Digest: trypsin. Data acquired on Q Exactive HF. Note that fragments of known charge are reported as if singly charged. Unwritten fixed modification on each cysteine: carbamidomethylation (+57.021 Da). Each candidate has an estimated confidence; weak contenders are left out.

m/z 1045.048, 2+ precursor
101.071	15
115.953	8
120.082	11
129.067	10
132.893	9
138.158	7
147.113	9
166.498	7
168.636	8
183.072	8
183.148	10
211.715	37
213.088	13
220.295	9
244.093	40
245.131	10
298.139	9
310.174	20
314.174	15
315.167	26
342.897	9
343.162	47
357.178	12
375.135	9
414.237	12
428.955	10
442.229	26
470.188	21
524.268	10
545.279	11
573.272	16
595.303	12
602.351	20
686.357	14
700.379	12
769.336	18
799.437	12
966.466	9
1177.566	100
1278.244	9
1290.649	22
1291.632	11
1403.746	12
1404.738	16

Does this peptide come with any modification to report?
Modifications to report: none.

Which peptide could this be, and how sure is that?
GADVVMILLPDEQIADVYK
Confidence: firm

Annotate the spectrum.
{"101.071": "a2", "129.067": "b2", "147.113": "y1", "213.088": "int(PD)", "244.093": "b3", "245.131": "int(MI)", "310.174": "y2", "315.167": "a4", "343.162": "b4", "414.237": "a5", "442.229": "b5", "470.188": "int(PDEQ)", "524.268": "y4", "545.279": "a6", "573.272": "b6", "595.303": "y5", "686.357": "b7", "799.437": "b8", "1177.566": "y10", "1290.649": "y11", "1403.746": "y12", "1404.738": "y12 M+1"}

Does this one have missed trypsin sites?
No missed sites.

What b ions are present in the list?
b2, b3, b4, b5, b6, b7 and b8.

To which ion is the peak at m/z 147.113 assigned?
m/z 147.113 is identified as y1, representing the last residue (K), charge 1+.

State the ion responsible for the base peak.
The ion observed at m/z 1177.566 is y10. It represents the last 10 residues (PDEQIADVYK), charge 1+.